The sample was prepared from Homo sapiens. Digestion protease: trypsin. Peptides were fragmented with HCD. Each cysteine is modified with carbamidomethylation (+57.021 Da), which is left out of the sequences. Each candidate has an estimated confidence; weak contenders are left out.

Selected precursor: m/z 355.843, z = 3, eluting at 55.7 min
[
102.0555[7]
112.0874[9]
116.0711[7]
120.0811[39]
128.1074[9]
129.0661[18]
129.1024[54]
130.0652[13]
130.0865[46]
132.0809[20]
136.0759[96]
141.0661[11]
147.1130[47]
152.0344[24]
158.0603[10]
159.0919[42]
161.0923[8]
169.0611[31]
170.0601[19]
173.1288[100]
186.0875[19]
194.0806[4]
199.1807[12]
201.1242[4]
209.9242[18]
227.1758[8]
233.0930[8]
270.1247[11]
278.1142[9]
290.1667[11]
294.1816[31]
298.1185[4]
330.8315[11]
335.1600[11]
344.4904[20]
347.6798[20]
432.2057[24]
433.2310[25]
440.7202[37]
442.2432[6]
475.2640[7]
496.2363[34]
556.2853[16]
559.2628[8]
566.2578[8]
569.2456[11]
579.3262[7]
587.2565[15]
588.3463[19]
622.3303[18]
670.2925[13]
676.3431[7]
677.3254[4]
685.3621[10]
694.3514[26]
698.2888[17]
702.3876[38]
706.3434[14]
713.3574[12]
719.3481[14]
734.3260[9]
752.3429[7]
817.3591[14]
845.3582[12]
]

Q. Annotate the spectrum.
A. 147.1130 y(1) | 294.1816 y(2) | 579.3262 y(4) | 290.1667 y(4)^2 | 694.3514 y(5) | 347.6798 y(5)^2 | 440.7202 y(6)^2 | 186.0875 b(2) | 129.1024 y(1)-H2O | 130.0865 y(1)-NH3 | 676.3431 y(5)-H2O | 677.3254 y(5)-NH3 | 432.2057 y(6)-NH3^2 | 496.2363 y(7)-NH3^2 | 169.0611 b(2)-NH3 | 587.2565 internal-WDRE | 102.0555 immonium E | 112.0874 immonium R-NH3 | 120.0811 immonium F | 159.0919 immonium W

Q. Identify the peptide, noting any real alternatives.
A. GQWDREFK [0.99]

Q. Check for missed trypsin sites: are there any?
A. Missed cleavages: 1; C-terminal to R5.